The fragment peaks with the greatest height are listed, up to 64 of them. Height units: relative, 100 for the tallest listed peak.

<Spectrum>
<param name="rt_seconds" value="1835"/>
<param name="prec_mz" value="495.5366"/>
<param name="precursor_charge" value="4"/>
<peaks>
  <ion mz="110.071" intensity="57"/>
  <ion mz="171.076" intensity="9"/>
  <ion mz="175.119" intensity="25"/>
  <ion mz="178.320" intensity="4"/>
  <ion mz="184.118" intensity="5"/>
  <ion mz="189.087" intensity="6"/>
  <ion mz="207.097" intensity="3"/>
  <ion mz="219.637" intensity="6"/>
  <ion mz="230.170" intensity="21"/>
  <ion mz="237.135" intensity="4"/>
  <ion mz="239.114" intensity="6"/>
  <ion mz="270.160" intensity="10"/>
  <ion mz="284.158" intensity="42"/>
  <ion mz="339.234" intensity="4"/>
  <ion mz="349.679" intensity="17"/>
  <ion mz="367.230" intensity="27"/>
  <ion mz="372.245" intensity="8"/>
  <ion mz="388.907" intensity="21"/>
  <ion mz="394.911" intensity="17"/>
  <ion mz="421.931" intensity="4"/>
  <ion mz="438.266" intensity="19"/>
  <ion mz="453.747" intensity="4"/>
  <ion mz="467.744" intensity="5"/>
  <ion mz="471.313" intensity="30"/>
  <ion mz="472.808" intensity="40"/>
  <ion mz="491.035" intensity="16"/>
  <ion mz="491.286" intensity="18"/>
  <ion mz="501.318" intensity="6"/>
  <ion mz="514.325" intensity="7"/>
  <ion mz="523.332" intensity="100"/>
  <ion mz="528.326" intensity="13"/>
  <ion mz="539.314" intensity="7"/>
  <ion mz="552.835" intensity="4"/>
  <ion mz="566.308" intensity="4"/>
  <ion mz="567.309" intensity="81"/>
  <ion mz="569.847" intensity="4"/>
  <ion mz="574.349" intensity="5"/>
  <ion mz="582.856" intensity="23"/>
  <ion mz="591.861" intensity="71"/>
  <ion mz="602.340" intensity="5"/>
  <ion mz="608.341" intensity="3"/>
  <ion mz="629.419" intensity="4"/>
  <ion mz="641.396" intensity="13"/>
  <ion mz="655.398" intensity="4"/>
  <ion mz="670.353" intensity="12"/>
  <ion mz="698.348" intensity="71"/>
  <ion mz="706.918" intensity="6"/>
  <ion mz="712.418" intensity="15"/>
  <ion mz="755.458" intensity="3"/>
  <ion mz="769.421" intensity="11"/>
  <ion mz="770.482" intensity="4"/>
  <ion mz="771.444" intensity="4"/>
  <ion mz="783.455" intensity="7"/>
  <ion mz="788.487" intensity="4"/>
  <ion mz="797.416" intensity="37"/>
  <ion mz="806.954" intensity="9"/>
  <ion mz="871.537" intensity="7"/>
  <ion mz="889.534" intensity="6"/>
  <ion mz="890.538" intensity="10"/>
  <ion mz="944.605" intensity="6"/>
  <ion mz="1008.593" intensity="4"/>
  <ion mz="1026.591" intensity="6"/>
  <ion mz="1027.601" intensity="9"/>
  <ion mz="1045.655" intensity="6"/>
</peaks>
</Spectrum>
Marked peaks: 175.119 = y1 | 944.605 = y6 | 472.808 = y6(2+) | 1045.655 = y7 | 523.332 = y7(2+) | 591.861 = y8(2+) | 394.911 = y8(3+) | 641.396 = y9(2+) | 706.918 = y10(2+) | 771.444 = y11(2+) | 806.954 = y12(2+) | 367.230 = b1 | 184.118 = b1(2+) | 438.266 = b2 | 219.637 = b2(2+) | 567.309 = b3 | 284.158 = b3(2+) | 698.348 = b4 | 349.679 = b4(2+) | 797.416 = b5 | 467.744 = b6(2+) | 602.340 = b12(3+) | 514.325 = y7-H2O(2+) | 582.856 = y8-H2O(2+) | 339.234 = a1 | 539.314 = a3 | 670.353 = a4 | 769.421 = a5 | 491.035 = precursor-H2O(4+) | 491.286 = precursor-NH3(4+) | 237.135 = internal-VH | 239.114 = internal-HT | 629.419 = internal-TGLK[TMT6plex] | 110.071 = imm(H) | 230.170 = intact tag
Proposed sequence: [TMT6plex]-HAEMVHTGLK[TMT6plex]LER, probability 99%
Theoretical neutral mass: 1978.1188 Da
Bonds covered: 8 of 12
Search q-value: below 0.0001
Protein match: Adenylyl cyclase-associated protein 1 (CAP1, Q01518)
Position in protein: 72-84
Protein's organism: Homo sapiens
Order taken from the database: G8-E12

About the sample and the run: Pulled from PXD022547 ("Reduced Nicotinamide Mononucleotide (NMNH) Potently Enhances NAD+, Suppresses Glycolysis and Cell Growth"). The biological source of the sample is Homo sapiens. Experimental condition: material: cultured cells. Digestion was done with trypsin. Mass spectrometer: Orbitrap Fusion Lumos. Fragmentation method: HCD.